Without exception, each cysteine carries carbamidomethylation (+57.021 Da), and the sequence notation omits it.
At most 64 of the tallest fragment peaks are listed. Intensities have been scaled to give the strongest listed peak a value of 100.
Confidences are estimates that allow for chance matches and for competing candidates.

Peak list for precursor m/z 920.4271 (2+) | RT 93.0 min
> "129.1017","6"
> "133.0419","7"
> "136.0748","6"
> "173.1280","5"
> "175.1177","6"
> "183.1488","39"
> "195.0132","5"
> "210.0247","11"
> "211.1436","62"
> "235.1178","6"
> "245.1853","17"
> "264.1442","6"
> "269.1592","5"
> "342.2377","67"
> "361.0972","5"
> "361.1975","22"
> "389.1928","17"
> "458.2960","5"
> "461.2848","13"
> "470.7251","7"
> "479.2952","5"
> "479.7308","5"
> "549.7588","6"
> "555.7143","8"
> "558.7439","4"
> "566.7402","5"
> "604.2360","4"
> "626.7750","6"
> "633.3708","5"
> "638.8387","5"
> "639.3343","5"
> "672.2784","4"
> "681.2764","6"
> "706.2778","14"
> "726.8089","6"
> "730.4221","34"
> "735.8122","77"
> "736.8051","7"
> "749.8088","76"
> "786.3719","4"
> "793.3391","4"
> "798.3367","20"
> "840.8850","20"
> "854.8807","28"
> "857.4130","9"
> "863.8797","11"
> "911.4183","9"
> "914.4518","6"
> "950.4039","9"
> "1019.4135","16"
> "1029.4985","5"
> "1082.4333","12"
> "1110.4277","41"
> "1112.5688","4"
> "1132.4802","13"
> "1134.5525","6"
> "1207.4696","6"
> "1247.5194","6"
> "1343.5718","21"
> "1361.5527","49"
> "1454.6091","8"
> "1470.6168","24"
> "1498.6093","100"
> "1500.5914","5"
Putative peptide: MSCGGGRPFCPPGHPLL
Estimated probability: 99%
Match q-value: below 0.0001; Protein: ATPase family AAA domain-containing protein 3B (ATAD3B, Q5T9A4); Protein's organism: Homo sapiens; Measured neutral mass: 1838.840 Da; Order taken from the database: M1-R7, P8-F9, P12-G13
Annotated peaks:
m/z 1498.6093: b14
m/z 749.8088: b14^2
m/z 342.2377: y3
m/z 211.1436: int PL
m/z 1361.5527: b13
m/z 1110.4277: b10
m/z 183.1488: int PL-CO
m/z 730.4221: y7
m/z 854.8807: b16^2
m/z 1470.6168: a14
m/z 798.3367: b15^2
m/z 389.1928: int PPGH
m/z 245.1853: y2
m/z 706.2778: b7
m/z 461.2848: y4-H2O
m/z 1082.4333: a10
m/z 950.4039: b9
m/z 911.4183: precursor-H2O^2
m/z 555.7143: b10^2
m/z 133.0419: imm C(cam)
m/z 1207.4696: b11
m/z 681.2764: b13^2
m/z 235.1178: int HP
m/z 479.2952: y4
m/z 361.0972: b3-H2O
m/z 633.3708: y6
m/z 672.2784: b13-H2O^2
m/z 604.2360: b11^2
Likely also present: SSERTPGAATASASGAAEDGACGCLPNPGTFEECHR, charge 4, m/z 920.40; its peaks: y1 175.1177, b8 786.3719, b9 857.4130, b11 1029.4985, y9 1132.4802, y11 1343.5718

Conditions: Species listed for the study: Homo sapiens and Mus musculus. The proteins underwent trypsin digestion. Instrument used: Q Exactive.